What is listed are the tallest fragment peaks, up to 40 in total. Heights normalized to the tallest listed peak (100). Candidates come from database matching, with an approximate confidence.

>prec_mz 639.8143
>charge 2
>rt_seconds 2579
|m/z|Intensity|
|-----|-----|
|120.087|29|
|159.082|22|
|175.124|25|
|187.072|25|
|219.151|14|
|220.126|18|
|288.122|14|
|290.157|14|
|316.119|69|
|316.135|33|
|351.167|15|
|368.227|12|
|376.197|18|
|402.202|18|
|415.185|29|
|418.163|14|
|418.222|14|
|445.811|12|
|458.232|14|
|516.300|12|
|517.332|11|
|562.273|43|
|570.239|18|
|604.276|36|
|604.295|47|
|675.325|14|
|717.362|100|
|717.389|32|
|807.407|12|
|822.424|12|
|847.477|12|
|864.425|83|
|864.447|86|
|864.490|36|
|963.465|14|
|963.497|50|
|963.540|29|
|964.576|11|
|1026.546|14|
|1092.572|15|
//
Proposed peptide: DAEVFLWQDR
Confidence in the match: 99%
Formula: C58H83N15O18 | Calculated monoisotopic mass: 1277.6041 Da | Precursor mass error: +7.8 ppm | Observed mass: 1277.614 Da | Residues the ladder does not order: D1-A2
Annotated peaks: 159.082 [a2], 175.124 [y1], 187.072 [b2], 288.122 [a3], 290.157 [y2], 316.119 [b3], 415.185 [b4], 418.222 [y3], 562.273 [b5], 604.276 [y4], 675.325 [b6], 717.362 [y5], 864.447 [y6], 963.497 [y7], 1092.572 [y8]

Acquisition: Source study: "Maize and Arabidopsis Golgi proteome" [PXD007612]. The study's record names Arabidopsis thaliana and Zea mays. Enzymatic digestion was performed using trypsin. Instrument for these spectra: TripleTOF 5600.